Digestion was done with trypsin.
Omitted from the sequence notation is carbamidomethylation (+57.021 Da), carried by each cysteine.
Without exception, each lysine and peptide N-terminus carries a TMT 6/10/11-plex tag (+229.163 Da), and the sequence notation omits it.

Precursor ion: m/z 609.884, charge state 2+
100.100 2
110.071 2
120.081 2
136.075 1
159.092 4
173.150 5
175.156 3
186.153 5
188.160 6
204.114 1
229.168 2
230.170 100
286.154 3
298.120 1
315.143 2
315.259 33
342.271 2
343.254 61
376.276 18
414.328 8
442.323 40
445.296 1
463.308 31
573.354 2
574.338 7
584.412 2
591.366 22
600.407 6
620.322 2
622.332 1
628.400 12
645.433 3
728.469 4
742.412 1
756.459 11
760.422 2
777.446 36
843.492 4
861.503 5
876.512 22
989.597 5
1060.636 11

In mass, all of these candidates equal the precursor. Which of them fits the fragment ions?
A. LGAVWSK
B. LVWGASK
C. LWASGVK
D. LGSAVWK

Answer: B

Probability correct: 98%
Fragment ions:
  376.276 y1
  463.308 y2
  591.366 y4
  777.446 y5
  876.512 y6
  343.254 b1
  442.323 b2
  628.400 b3
  756.459 b5
  843.492 b6
  445.296 y2-H2O
  573.354 y4-H2O
  574.338 y4-NH3
  760.422 y5-NH3
  315.259 a1
  414.328 a2
  600.407 a3
  728.469 a5
  286.154 internal VW
  315.143 internal WGA
  159.092 imm. W
  230.170 intact tag